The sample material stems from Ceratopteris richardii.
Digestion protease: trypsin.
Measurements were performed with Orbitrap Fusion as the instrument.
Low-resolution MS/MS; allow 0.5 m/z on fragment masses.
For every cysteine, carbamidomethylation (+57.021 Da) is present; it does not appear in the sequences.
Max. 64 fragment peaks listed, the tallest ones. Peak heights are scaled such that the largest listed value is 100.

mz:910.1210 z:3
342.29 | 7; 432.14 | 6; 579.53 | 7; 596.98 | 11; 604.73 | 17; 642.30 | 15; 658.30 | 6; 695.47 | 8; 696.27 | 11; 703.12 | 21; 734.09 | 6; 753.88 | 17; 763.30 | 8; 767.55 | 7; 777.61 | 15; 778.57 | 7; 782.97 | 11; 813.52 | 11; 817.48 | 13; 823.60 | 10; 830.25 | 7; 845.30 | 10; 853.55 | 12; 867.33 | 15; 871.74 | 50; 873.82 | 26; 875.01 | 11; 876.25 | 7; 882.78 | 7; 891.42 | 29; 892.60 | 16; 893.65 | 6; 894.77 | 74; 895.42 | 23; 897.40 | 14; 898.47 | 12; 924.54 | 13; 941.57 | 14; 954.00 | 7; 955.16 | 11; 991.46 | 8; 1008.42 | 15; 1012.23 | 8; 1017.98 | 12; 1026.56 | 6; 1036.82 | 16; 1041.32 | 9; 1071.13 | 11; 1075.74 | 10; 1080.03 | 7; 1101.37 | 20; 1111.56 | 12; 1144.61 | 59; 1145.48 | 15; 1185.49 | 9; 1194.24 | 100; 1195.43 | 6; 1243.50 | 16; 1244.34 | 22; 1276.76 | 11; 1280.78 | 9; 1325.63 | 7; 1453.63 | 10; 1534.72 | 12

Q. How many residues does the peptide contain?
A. The peptide is 27 residues long.

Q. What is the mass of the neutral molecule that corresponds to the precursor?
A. In daltons, 2727.341, from (m/z − 1.00728) × 3.

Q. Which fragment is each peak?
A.
579.53,y5
1276.76,y12
703.12,y13 2+ +K
753.88,y14 2+ +T
817.48,y15 2+ +Q
894.77,y17 2+ +PG
596.98,y17 3+
1008.42,y19 2+ +NL
1036.82,y20 2+ +G
1101.37,y21 2+ +E
1144.61,y22 2+ +S
1194.24,y23 2+ +V
1243.50,y24 2+ +V
891.42,y26 3+ +GQ
342.29,b4
941.57,b10
954.00,b20 2+
1017.98,b21 2+ +E
1075.74,b22 2+ +D
696.27,b8-H2O

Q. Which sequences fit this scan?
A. GGQVVSEGNLPGQTKPSAVVEDPDGYK
Conf.: 99%
Also possible: none

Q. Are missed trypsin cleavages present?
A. No missed cleavages.

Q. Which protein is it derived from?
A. lactoylglutathione lyase (KP509_31G063600, A0A8T2QYQ6), residues 113 to 139.